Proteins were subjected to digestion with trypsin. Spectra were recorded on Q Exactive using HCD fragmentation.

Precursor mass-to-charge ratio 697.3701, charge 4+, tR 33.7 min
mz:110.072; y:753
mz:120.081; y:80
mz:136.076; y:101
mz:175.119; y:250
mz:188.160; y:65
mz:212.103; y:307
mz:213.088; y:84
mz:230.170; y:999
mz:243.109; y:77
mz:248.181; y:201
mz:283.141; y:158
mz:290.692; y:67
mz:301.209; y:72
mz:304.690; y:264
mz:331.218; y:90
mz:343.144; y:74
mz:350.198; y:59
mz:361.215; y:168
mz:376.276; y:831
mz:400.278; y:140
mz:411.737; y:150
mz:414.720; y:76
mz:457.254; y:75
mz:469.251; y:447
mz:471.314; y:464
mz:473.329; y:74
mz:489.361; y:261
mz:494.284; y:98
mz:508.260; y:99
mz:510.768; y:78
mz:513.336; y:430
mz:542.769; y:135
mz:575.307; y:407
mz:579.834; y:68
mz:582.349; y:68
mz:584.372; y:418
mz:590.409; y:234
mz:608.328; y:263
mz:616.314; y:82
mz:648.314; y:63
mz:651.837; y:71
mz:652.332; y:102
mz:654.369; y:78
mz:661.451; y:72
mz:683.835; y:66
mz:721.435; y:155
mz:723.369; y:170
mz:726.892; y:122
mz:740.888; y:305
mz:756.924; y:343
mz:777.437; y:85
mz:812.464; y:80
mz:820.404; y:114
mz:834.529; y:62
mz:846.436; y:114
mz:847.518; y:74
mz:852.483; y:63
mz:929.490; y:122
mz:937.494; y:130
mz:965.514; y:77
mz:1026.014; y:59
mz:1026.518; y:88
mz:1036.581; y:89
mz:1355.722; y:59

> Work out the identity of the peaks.
376.276 is y1+ | 513.336 is y2+ | 584.372 is y3+ | 721.435 is y4+ | 361.215 is y4++ | 1036.581 is y7+ | 654.369 is y10++ | 301.209 is b1+ | 400.278 is b2+ | 471.314 is b3+ | 304.690 is b4++ | 411.737 is b6++ | 937.494 is b7+ | 469.251 is b7++ | 542.769 is b8++ | 648.314 is b10++ | 683.835 is b11++ | 929.490 is parent+++ | 212.103 is internal PN | 283.141 is internal PNA | 110.072 is imm(H) | 230.170 is tag ion

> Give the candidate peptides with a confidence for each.
1) [+229.1629]-AVAHVDDM[+15.9949]PNALSALSDLHAHK[+229.1629] - 95%

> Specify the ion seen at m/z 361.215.
The m/z 361.215 peak is y4++, meaning the last 4 residues (HAHK), charge 2+.

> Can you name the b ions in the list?
b1, b2, b3, b4, b6, b7, b8, b10 and b11.

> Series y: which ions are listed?
y1, y2, y3, y4, y7 and y10.

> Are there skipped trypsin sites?
Zero missed sites.